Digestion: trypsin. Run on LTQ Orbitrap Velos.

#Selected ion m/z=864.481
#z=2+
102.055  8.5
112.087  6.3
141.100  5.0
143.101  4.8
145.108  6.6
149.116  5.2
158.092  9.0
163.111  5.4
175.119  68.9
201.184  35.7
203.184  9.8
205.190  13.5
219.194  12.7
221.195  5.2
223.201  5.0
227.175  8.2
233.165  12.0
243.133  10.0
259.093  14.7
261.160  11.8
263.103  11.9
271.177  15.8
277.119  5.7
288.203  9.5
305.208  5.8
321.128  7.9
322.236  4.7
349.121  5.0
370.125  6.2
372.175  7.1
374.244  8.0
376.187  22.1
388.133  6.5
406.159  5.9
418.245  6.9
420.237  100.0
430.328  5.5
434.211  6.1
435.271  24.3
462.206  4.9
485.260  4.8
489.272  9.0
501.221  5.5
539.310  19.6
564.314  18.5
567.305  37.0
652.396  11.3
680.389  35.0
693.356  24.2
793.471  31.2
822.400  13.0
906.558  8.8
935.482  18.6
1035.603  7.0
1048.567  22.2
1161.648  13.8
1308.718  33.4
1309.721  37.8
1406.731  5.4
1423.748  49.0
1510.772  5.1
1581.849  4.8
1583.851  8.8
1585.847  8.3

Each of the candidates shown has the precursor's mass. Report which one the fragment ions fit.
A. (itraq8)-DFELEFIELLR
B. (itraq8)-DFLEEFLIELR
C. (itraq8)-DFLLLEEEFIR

Best fit: C
b and y ions with a match: 6 for A, 8 for B and 16 for C.

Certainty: 99%
Fragment ions: 175.119: y1, 288.203: y2, 435.271: y3, 564.314: y4, 693.356: y5, 822.400: y6, 935.482: y7, 1048.567: y8, 1161.648: y9, 1308.718: y10, 420.237: b1, 567.305: b2, 680.389: b3, 793.471: b4, 906.558: b5, 1035.603: b6, 158.092: y1-17, 271.177: y2-17, 418.245: y3-17, 539.310: a2, 652.396: a3, 227.175: int(LL), 233.165: int(FL-28), 243.133: int(LE), 259.093: int(EE), 261.160: int(FL), 277.119: int(EF), 370.125: int(EEE-18), 372.175: int(LEE), 374.244: int(FLL), 388.133: int(EEE), 406.159: int(EEF), 485.260: int(LLEE), 501.221: int(LEEE), 102.055: imm E, 112.087: imm R-17, 1309.721: y10 13C